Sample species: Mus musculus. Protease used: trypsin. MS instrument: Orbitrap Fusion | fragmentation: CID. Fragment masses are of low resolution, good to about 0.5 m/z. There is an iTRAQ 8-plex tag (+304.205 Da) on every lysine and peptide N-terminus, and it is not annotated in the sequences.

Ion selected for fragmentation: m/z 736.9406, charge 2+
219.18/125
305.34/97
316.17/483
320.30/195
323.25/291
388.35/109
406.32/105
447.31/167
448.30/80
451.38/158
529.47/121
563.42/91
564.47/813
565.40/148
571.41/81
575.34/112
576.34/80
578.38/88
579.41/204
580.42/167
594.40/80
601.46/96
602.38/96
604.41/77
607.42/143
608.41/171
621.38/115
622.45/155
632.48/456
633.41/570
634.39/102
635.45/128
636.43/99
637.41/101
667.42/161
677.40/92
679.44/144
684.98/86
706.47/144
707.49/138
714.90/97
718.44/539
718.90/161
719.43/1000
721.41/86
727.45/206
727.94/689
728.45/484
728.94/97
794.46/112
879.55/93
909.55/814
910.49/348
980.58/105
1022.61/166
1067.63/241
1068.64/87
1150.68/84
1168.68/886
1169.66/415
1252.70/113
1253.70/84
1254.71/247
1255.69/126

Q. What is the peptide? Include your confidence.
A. TSTTVDLK
How sure: secure

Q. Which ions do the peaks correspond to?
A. 406.32 = b1, 451.38 = y1, 564.47 = y2, 565.40 = y2 isotope, 594.40 = b3, 667.42 = a4, 677.40 = b4-H2O, 679.44 = y3, 727.94 = prec-H2O^2, 794.46 = b5, 879.55 = y5, 909.55 = b6, 910.49 = b6 isotope, 980.58 = y6, 1022.61 = b7, 1067.63 = y7, 1068.64 = y7 isotope